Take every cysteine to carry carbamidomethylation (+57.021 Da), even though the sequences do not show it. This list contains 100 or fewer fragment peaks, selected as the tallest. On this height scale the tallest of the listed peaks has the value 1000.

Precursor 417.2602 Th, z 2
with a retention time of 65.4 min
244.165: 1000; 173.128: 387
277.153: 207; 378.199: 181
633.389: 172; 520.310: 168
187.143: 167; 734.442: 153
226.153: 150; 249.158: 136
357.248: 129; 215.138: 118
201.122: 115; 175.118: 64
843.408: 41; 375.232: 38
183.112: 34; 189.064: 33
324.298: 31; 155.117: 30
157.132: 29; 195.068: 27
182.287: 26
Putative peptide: VTIYLPK (99%)
PTMs: none | Theoretical neutral mass: 832.5058 Da | Error: +0.0 ppm | Share of listed intensity explained: 91% | Order taken from the database: P6-K7
Matched peaks:
244.165  y2
357.248  y3
520.310  y4
633.389  y5
734.442  y6
201.122  b2
226.153  y2-H2O
183.112  b2-H2O
173.128  a2
187.143  internal-TI-CO
215.138  internal-TI
249.158  internal-IY-CO
277.153  internal-IY
378.199  internal-TIY

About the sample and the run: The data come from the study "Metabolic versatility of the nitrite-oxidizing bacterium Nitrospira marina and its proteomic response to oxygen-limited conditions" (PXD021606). The biological material was derived from Nitrospira marina Nb-295. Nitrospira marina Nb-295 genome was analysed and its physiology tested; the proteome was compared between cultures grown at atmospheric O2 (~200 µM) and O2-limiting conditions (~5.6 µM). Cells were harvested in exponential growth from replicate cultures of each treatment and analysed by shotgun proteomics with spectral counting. The sample: strain: Nb-295; material: cells. Enzyme used for proteolysis: trypsin. Instrument | Q Exactive.